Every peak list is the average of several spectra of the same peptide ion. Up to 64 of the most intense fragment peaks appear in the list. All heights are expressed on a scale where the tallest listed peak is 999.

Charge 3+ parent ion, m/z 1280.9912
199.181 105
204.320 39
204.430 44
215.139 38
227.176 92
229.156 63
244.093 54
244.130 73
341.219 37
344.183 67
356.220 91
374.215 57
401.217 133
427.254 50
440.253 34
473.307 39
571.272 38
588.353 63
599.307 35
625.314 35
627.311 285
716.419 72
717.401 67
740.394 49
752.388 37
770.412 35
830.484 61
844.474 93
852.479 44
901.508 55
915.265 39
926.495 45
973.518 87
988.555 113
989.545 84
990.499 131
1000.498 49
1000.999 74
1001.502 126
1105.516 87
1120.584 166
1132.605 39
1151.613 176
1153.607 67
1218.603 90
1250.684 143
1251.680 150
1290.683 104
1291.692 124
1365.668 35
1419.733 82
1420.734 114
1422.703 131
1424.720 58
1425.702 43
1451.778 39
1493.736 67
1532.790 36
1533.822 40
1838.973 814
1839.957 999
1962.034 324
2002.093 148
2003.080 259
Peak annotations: 473.31 [y4], 716.42 [y6 +GW], 844.47 [y8 +GA], 973.52 [y9 +E], 1120.58 [y10 +F], 1290.68 [y12 +GI], 1419.73 [y13 +E], 1532.79 [y14 +L], 2002.09 [y18], 1001.50 [y18 2+], 1151.61 [y21 2+ +N[+0.9840]GK], 770.41 [b14 2+], 1839.96 [b17 +N[+0.9840]GK], 1425.70 [b26-H2O 2+], 1838.97 [b34-H2O 2+], 199.18 [internal II-CO], 227.18 [internal II], 244.09 [internal NE], 341.22 [internal IIN], 1291.69 [y12 isotope], 1420.73 [y13 isotope], 2003.08 [y18 isotope]
Best hit: IN[+0.9840]C[+57.0215]NLQRLDGPVTGN[+0.9840]GKIINELEGIFEGAGWNVIK - speculative, 35%; or INC[+57.0215]N[+0.9840]LQRLDGPVTGN[+0.9840]GKIINELEGIFEGAGWNVIK - speculative, 20%; or INC[+57.0215]NLQRLDGPVTGN[+0.9840]GKIIN[+0.9840]ELEGIFEGAGWNVIK - speculative, 15%; or IN[+0.9840]C[+57.0215]NLQRLDGPVTGNGKIIN[+0.9840]ELEGIFEGAGWNVIK - speculative, 5%; or another sequence or form - speculative, 25%
The doubt is over which residue is modified.

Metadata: Species of origin: Escherichia coli. Precursors were fragmented using HCD.